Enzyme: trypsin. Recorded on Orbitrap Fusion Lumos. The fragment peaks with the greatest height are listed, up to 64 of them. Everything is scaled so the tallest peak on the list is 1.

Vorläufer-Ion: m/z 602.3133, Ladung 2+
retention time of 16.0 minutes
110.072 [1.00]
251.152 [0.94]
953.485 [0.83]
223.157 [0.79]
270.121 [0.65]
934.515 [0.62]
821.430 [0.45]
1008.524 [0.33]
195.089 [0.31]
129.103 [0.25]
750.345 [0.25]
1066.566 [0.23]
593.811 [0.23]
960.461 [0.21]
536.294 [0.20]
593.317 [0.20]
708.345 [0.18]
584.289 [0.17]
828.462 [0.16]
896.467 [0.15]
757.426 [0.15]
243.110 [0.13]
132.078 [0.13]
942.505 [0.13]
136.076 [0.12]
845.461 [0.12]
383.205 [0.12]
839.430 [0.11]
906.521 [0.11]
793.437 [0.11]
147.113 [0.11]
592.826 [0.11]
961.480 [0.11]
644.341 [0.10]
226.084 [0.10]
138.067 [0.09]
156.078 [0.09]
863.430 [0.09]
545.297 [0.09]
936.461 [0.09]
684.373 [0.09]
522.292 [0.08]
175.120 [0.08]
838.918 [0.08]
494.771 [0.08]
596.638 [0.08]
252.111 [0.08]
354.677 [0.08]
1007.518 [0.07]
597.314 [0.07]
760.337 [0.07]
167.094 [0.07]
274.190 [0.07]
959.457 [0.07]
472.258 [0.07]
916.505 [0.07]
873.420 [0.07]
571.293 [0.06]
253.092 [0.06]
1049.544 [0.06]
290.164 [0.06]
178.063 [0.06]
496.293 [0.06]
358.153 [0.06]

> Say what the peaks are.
{"y2": 270.121, "y3": 383.205, "y4": 496.293, "y8": 896.467, "y9": 953.485, "y10": 1066.566, "b2": 251.152, "b7": 708.345, "b7 2+": 354.677, "b8": 821.430, "b9": 934.515, "b10 2+": 536.294, "y2-H2O": 252.111, "y2-NH3": 253.092, "y9-NH3": 936.461, "y10-NH3": 1049.544, "b3-H2O": 290.164, "b9-H2O": 916.505, "a2": 223.157, "a8": 793.437, "a9": 906.521, "precursor-H2O 2+": 593.317, "immonium H": 110.072}

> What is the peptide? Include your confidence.
#1 HLGGSQQLLHN [0.99]

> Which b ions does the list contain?
b2, b7, b8, b9 and b10.

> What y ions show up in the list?
y2, y3, y4, y8, y9 and y10.